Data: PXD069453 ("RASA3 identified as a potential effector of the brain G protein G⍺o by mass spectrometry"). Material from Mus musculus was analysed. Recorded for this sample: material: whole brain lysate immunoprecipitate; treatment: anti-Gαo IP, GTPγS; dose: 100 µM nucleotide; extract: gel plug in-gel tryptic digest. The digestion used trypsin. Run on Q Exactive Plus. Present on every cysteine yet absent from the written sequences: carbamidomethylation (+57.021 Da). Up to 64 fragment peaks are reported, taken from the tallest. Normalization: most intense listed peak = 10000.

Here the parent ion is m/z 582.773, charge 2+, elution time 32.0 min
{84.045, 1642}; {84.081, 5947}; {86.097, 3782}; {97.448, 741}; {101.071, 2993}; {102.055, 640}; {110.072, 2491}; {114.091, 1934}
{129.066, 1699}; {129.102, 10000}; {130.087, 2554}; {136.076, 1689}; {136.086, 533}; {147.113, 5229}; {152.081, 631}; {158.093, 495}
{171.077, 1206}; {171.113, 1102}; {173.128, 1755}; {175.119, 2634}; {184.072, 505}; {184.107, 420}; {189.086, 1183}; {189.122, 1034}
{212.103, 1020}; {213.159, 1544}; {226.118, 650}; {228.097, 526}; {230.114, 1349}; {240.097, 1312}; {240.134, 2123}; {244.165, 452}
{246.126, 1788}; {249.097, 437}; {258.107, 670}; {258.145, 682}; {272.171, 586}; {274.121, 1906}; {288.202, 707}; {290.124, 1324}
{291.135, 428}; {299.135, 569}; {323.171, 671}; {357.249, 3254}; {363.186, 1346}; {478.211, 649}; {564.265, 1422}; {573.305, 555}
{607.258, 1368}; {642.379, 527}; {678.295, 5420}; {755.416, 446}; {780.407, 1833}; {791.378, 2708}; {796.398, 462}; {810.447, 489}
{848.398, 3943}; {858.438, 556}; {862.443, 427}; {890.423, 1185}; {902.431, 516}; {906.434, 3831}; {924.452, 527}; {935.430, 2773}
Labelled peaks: {"y1": 147.113, "y3": 363.186, "y4": 478.211, "y5": 607.258, "y6": 678.295, "y7": 791.378, "y8": 848.398, "y9": 935.430, "b2": 129.066, "b3": 230.114, "y1-H2O": 129.102, "y1-NH3": 130.087, "y2-H2O": 258.145, "b3-H2O": 212.103, "b4-H2O": 299.135, "a2": 101.071, "imm. E-H2O": 84.045, "imm. K-NH3": 84.081, "imm. L/I": 86.097, "imm. E": 102.055}
Candidate: GATSGLAEDSEK
Posterior probability: 0.99
Elemental formula: C46H77N13O22
Protein: Neuron navigator 3 (Nav3, Q80TN7)
Protein positions: 964-975
Protein's organism: Mus musculus
Residues whose order the peaks leave open: G1-A2, S10-E11